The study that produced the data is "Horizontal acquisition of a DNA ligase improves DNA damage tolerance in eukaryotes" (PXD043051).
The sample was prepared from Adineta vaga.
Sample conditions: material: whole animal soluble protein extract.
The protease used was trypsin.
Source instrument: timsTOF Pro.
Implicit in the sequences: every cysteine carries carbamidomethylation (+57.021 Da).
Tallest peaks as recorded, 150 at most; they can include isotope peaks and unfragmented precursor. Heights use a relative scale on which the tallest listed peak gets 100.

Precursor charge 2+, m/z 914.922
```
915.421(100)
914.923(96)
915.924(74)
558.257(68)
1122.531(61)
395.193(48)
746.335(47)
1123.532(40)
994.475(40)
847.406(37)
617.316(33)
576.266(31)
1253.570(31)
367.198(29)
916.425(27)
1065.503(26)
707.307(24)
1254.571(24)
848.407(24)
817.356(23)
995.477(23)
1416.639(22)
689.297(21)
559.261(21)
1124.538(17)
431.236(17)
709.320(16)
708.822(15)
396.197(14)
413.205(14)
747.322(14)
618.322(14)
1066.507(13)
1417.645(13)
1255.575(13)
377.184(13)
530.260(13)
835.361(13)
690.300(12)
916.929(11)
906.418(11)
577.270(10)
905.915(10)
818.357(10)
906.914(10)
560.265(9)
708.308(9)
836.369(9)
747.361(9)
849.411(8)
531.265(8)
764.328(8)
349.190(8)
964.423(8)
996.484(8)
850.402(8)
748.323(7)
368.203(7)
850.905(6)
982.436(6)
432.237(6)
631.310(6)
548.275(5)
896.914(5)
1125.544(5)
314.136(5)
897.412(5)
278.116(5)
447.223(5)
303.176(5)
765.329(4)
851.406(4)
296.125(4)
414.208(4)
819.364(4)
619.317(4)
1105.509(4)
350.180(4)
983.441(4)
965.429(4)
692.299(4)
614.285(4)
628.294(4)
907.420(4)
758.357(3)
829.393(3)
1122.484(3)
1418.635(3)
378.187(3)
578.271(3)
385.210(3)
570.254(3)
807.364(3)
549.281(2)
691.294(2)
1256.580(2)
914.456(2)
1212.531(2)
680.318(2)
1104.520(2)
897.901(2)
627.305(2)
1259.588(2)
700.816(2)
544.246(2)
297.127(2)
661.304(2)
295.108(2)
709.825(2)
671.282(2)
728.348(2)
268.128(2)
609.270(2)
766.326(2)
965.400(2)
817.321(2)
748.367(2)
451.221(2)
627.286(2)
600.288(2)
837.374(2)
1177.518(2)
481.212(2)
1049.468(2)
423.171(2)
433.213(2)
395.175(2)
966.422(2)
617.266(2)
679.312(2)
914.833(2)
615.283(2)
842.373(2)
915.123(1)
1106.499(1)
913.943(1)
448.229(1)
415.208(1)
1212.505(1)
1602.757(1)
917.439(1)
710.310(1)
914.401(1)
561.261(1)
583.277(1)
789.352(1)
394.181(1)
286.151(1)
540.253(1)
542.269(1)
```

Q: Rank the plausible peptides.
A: EPSVYMGAFTEWQQR [very high]

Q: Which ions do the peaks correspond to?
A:
mz,ion
286.15,y(2)-NH3
296.13,b(3)-H2O
303.18,y(2)
314.14,b(3)
377.18,internal GAFT
378.19,internal GAFT+i
385.21,a(4)
394.18,internal VYM
395.19,b(4)-H2O
396.20,b(4)-H2O+i
413.21,b(4)
414.21,b(4)+i
415.21,b(4)+2i
423.17,internal YMGA
431.24,y(3)
432.24,y(3)+i
447.22,internal PSVY
448.23,internal PSVY+i
481.21,internal SVYM
548.28,a(5)
549.28,a(5)+i
558.26,b(5)-H2O
559.26,b(5)-H2O+i
560.27,b(5)-H2O+2i
576.27,b(5)
577.27,b(5)+i
578.27,b(5)+2i
600.29,y(4)-NH3
617.32,y(4)
618.32,y(4)+i
627.29,y(10)^2
679.31,a(6)
689.30,b(6)-H2O
690.30,b(6)-H2O+i
707.31,b(6)
708.31,b(6)+i
708.82,y(11)^2
709.32,y(11)^2+i
709.83,y(11)^2+2i
728.35,y(5)-H2O
758.36,y(12)^2
764.33,b(7)
765.33,b(7)+i
766.33,b(7)+2i
817.36,b(8)-H2O
818.36,b(8)-H2O+i
819.36,b(8)-H2O+2i
829.39,y(6)-H2O
835.36,b(8)
836.37,b(8)+i
837.37,b(8)+2i
847.41,y(6)
848.41,y(6)+i
849.41,y(6)+2i
850.40,y(14)^2
850.91,y(14)^2+i
851.41,y(14)^2+2i
905.92,prec-H2O^2
906.42,prec-H2O^2+i
906.91,prec-H2O^2+2i
907.42,prec-H2O^2+3i
914.92,prec^2
915.42,prec^2+i
915.92,prec^2+2i
916.43,prec^2+3i
964.42,b(9)-H2O
965.43,b(9)-H2O+i
982.44,b(9)
983.44,b(9)+i
994.48,y(7)
995.48,y(7)+i
996.48,y(7)+2i
1065.50,y(8)
1066.51,y(8)+i
1104.52,y(9)-H2O
1105.51,y(9)-NH3
1122.53,y(9)
1123.53,y(9)+i
1124.54,y(9)+2i
1125.54,y(9)+3i
1212.53,b(11)
1253.57,y(10)
1254.57,y(10)+i
1255.58,y(10)+2i
1256.58,y(10)+3i
1416.64,y(11)
1417.65,y(11)+i

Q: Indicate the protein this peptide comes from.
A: Rhodanese domain-containing protein (EDS130_LOCUS42868, A0A815TPM4, Adineta ricciae), residues 262 to 276; the same sequence is also encoded elsewhere (other genes: 2).

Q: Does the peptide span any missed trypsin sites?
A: The peptide contains none.